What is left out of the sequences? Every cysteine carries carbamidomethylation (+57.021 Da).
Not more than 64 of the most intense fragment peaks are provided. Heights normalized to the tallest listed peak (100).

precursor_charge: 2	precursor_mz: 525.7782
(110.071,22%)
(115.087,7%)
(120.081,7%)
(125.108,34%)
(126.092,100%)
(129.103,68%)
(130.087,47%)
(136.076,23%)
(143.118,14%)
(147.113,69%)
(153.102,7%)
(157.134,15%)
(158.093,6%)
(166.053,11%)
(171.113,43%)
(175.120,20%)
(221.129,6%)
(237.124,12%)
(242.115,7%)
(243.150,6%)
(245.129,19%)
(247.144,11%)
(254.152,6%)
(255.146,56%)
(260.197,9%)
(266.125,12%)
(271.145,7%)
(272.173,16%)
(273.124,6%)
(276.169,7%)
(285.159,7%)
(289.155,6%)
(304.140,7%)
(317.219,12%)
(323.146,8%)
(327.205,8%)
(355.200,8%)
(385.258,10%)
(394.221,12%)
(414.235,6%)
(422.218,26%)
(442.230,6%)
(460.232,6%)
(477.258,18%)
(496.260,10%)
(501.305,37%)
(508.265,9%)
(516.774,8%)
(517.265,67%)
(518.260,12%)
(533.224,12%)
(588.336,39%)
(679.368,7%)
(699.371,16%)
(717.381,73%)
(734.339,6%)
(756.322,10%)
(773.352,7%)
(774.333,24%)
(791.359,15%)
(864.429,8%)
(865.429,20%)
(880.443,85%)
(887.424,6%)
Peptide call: (ac)-KYESPSGIK
Match probability: 90%
Theoretical neutral mass: 1049.5393 Da
Error: +2.4 ppm
Backbone bonds with an ion: 7 of 8
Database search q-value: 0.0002
Precursor neutral mass: 1049.542 Da
Fragment ions:
129.103 y1-18
130.087 y1-17
136.076 imm(Y)
143.118 a1
147.113 y1
171.113 b1
242.115 int. PSG
260.197 y2
317.219 y3
355.200 int. PSGI
501.305 y5
516.774 p-18^2
517.265 p-17^2
533.224 b4-17
588.336 y6
699.371 y7-18
717.381 y7
734.339 b6
773.352 b7-18
774.333 b7-17
791.359 b7
880.443 y8
887.424 b8-17

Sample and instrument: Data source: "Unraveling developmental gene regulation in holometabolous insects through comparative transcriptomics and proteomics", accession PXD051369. The sample material stems from Bombyx mori. Sample details: material: whole animal; time: pupa, day 3 post-pupation; stage: pupa. Enzyme used for proteolysis: trypsin. Instrument: Orbitrap Exploris 480; fragmentation: HCD.